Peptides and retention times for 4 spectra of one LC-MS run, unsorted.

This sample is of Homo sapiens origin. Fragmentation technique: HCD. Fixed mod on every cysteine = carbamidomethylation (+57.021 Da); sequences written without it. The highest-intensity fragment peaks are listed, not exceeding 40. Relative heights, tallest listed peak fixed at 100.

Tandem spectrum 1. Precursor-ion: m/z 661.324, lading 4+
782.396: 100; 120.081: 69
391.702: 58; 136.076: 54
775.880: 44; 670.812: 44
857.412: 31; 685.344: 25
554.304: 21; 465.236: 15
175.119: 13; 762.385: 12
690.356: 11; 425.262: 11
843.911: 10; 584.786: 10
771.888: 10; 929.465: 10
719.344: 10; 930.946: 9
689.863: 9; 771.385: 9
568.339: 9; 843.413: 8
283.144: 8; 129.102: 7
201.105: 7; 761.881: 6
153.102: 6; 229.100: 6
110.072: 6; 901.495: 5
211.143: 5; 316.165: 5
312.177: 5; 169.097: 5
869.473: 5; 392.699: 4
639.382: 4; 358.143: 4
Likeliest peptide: [Carbamyl]-MERNKDHPAFAPLYFPMELHR
Estimated confidence: secure
Fragment assignments: 175.12 -> y1 | 312.18 -> y2 | 425.26 -> y3 | 554.30 -> y4 | 685.34 -> y5 | 782.40 -> y6 | 391.70 -> y6²⁺ | 929.47 -> y7 | 465.24 -> y7²⁺ | 690.36 -> y17³⁺ | 670.81 -> b11²⁺ | 719.34 -> b12²⁺ | 775.88 -> b13²⁺ | 857.41 -> b14²⁺ | 930.95 -> b15²⁺ | 169.10 -> int(PA) | 201.11 -> int(PM-CO) | 211.14 -> int(PL) | 229.10 -> int(PM) | 316.17 -> int(PAF) | 358.14 -> int(PME) | 110.07 -> imm(H) | 120.08 -> imm(F) | 136.08 -> imm(Y)
RT (min): 45.4

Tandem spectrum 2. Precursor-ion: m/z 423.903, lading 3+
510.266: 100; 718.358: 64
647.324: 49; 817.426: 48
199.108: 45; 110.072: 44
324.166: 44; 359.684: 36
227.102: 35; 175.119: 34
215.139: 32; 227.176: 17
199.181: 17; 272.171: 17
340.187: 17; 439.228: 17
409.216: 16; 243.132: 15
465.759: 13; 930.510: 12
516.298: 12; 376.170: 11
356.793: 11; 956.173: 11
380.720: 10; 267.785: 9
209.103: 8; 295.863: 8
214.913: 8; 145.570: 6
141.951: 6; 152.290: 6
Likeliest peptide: PELLVAHAYTR
Estimated confidence: secure
Fragment assignments: 175.12 -> y1 | 439.23 -> y3 | 510.27 -> y4 | 647.32 -> y5 | 324.17 -> y5²⁺ | 718.36 -> y6 | 359.68 -> y6²⁺ | 817.43 -> y7 | 409.22 -> y7²⁺ | 930.51 -> y8 | 465.76 -> y8²⁺ | 227.10 -> b2 | 340.19 -> b3 | 380.72 -> b7²⁺ | 199.11 -> a2 | 199.18 -> int(LL-CO) | 209.10 -> int(AH) | 215.14 -> int(EL-CO) | 227.18 -> int(LL) | 243.13 -> int(EL) | 110.07 -> imm(H)
RT (min): 41.1

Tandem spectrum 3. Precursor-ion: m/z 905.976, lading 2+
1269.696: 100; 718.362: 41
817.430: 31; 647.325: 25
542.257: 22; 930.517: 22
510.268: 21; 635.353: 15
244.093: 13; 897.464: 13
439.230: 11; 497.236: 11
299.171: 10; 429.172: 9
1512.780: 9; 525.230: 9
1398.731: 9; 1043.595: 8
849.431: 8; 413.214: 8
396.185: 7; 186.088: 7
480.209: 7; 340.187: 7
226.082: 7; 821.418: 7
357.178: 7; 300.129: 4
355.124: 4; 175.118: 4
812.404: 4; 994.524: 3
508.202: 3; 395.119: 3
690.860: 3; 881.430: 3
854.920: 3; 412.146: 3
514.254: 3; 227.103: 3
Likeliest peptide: IGQNEPELLVAHAYTR
Estimated confidence: secure
Fragment assignments: 175.12 -> y1 | 439.23 -> y3 | 510.27 -> y4 | 647.33 -> y5 | 718.36 -> y6 | 817.43 -> y7 | 930.52 -> y8 | 1043.60 -> y9 | 1269.70 -> y11 | 635.35 -> y11²⁺ | 1398.73 -> y12 | 1512.78 -> y13 | 849.43 -> y15²⁺ | 299.17 -> b3 | 413.21 -> b4 | 542.26 -> b5 | 881.43 -> b8 | 994.52 -> b9 | 690.86 -> y12-H2O²⁺ | 812.40 -> y14-NH3²⁺ | 396.19 -> b4-NH3 | 525.23 -> b5-NH3 | 897.46 -> prec-NH3²⁺ | 186.09 -> int(GQ) | 226.08 -> int(NE-H2O) | 227.10 -> int(EP) | 244.09 -> int(NE) | 300.13 -> int(GQN) | 340.19 -> int(PEL) | 429.17 -> int(GQNE)
RT (min): 39.6

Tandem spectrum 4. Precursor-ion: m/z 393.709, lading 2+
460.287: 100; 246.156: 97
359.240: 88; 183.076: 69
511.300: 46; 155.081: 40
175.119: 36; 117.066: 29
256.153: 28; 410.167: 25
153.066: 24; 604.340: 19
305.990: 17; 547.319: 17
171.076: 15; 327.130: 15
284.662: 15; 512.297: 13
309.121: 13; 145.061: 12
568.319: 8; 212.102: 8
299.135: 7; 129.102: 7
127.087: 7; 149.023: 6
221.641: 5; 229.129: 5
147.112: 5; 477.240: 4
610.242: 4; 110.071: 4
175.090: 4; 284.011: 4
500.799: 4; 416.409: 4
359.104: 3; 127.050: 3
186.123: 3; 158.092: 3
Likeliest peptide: [Gln->pyro-Glu]-QAGSTLAR
Estimated confidence: secure
Fragment assignments: 175.12 -> y1 | 246.16 -> y2 | 359.24 -> y3 | 460.29 -> y4 | 547.32 -> y5 | 604.34 -> y6 | 183.08 -> b2 | 327.13 -> b4 | 158.09 -> y1-NH3 | 229.13 -> y2-NH3 | 221.64 -> y4-H2O²⁺ | 309.12 -> b4-H2O | 410.17 -> b5-H2O | 155.08 -> a2 | 212.10 -> a3 | 299.14 -> a4 | 117.07 -> int(GS-CO) | 127.05 -> int(GS-H2O) | 145.06 -> int(GS)
RT (min): 27.0